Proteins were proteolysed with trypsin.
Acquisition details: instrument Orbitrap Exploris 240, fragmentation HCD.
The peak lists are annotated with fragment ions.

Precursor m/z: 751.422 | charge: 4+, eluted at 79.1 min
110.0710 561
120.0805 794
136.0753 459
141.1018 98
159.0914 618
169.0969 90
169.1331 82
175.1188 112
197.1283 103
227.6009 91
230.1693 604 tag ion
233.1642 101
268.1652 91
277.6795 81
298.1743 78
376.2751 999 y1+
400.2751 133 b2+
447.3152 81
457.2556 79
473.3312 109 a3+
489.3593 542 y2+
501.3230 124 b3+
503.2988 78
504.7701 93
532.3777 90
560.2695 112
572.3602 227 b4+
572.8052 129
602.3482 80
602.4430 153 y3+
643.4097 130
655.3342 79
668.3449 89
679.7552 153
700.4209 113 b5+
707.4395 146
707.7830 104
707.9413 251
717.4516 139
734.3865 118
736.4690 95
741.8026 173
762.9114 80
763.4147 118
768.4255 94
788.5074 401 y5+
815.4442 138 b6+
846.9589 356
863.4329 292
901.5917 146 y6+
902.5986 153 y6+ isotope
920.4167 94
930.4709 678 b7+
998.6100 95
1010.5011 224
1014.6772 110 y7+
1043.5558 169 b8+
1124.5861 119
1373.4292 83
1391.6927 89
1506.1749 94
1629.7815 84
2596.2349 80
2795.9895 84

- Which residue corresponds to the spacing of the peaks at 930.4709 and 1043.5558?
  The two peaks differ by 113.0849; this matches leucine or isoleucine (L/I), residue mass 113.0841.

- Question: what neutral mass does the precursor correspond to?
  A neutral mass of 3001.659 Da follows from (m/z − 1.00728) × 4.

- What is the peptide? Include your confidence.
  (tmt)-VATAQDDITGDGTTSNVLIIGELLK(tmt)
Match probability: 0.99